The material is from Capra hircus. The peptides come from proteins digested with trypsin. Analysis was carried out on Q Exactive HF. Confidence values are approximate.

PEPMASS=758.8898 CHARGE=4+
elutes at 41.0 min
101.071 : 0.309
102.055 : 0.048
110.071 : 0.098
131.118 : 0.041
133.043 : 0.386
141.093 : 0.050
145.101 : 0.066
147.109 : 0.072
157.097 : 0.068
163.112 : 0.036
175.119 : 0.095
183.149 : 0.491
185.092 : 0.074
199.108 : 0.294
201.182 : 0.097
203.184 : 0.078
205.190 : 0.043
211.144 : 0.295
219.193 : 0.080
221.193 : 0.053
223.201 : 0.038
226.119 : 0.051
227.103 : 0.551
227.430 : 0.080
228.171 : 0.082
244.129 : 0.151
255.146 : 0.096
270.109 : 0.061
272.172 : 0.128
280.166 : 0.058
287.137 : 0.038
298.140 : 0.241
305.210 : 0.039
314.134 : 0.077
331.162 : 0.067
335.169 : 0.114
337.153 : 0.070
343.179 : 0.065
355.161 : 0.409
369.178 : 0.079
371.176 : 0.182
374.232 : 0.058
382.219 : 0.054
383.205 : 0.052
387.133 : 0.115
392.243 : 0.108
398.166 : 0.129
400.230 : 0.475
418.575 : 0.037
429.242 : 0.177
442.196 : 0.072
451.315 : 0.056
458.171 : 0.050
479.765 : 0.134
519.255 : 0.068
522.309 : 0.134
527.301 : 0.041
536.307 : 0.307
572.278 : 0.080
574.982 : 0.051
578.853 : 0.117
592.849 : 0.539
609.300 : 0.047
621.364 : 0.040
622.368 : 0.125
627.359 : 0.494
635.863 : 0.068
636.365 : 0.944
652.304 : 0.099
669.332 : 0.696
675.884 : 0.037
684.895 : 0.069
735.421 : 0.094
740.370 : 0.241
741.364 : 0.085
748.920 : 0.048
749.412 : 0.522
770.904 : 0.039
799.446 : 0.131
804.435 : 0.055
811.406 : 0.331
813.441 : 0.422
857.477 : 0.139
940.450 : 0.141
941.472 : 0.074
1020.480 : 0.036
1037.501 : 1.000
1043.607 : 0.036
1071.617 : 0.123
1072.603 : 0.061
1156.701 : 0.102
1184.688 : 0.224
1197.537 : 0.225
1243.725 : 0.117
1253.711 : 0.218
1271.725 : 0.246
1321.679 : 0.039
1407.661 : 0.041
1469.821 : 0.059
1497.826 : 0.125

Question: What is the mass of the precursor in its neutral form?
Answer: 3031.530 Da, calculated as (m/z − 1.00728) × 4.

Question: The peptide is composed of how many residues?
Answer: The peptide has 25 residues.

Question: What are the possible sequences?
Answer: (itraq8)-SPRPDTLLSPEQPLC(cam)PEAAPGDQPR, very high

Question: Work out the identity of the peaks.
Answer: 1037.501 = y10+, 636.365 = b9++, 669.332 = y6+, 227.103 = internal PE, 592.849 = b8++, 749.412 = b11++, 627.359 = b9-H2O++, 183.149 = internal PL-CO, 400.230 = y3+, 813.441 = b12++, 355.161 = internal PEQ, 133.043 = immonium C(cam), 811.406 = y8+, 101.071 = immonium Q, 536.307 = b7++, 211.144 = internal PL, 199.108 = internal PE-CO, 1271.725 = b9+, 740.370 = y7+, 298.140 = internal PEA, 1197.537 = y11+, 1184.688 = b8+, 1253.711 = b9-H2O+, 371.176 = internal PLC(cam), 429.242 = b5++, 940.450 = y9+, 857.477 = b5+, 479.765 = b6++, 398.166 = internal PGDQ, 272.172 = y2+, 1497.826 = b11+, 1071.617 = b7+, 1243.725 = a9+, 387.133 = internal C(cam)PE, 335.169 = y6++, 392.243 = b1+, 1156.701 = a8+, 652.304 = y6-NH3+, 255.146 = y2-NH3+, 175.119 = y1+, 572.278 = y5+, 369.178 = internal PEAA, 314.134 = internal PDT, 185.092 = internal SP, 442.196 = internal SPEQ, 337.153 = internal PEQ-H2O, 684.895 = b10++, 157.097 = internal SP-CO, 519.255 = y10++, 270.109 = internal PGD, 1469.821 = a11+, 804.435 = b12-H2O++, 382.219 = y3-H2O+, 383.205 = y3-NH3+, 226.119 = internal QP, 458.171 = internal C(cam)PEA, 102.055 = immonium E, 1407.661 = y13+, 527.301 = b7-H2O++, 305.210 = intact tag, 675.884 = b10-H2O++, 1020.480 = y10-NH3+

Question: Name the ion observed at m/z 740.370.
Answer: m/z 740.370 is y7+: the last 7 residues (APGDQPR), charge 1+.

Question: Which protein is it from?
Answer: Microtubule associated protein 1A (MAP1A, A0A452EVM6), residues 2695 to 2719; it is shared, with other genes numbering 1.

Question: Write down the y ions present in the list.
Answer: y1, y2, y3, y5, y6, y7, y8, y9, y10, y11 and y13.

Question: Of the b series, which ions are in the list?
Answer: b1, b5, b6, b7, b8, b9, b10, b11 and b12.